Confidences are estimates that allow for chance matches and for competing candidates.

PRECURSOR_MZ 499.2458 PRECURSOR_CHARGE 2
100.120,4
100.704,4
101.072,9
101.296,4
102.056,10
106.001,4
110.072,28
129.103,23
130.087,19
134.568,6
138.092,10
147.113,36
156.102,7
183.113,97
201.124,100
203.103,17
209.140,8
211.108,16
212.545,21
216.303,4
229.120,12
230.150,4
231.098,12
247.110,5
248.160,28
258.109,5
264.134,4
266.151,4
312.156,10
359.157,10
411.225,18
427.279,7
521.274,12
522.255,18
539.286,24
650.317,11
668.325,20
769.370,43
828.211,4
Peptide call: EVTEQYTK - 99%
Explained intensity: 68%; Bond coverage: 6 of 7; From protein: Uncharacterized protein YhgE (yhgE, P32399); Neutral mass: 996.477 Da; Order taken from the database: E1-V2
Fragment assignments: 101.07 is imm(Q); 102.06 is a1; 129.10 is y1-18; 130.09 is y1-17; 147.11 is y1; 201.12 is a2; 203.10 is int TE-28; 211.11 is b2-18; 229.12 is b2; 230.15 is y2-18; 231.10 is int TE; 248.16 is y2; 258.11 is int EQ; 312.16 is b3-18; 359.16 is int TEQ; 411.23 is y3; 521.27 is y4-18; 522.26 is y4-17; 539.29 is y4; 650.32 is y5-18; 668.33 is y5; 769.37 is y6

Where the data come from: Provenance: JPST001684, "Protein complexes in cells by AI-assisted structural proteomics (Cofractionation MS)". Sample from Bacillus subtilis subsp. subtilis str. 168. Conditions of this sample: strain: 168. The proteins were cleaved with trypsin. These spectra were measured on Q Exactive.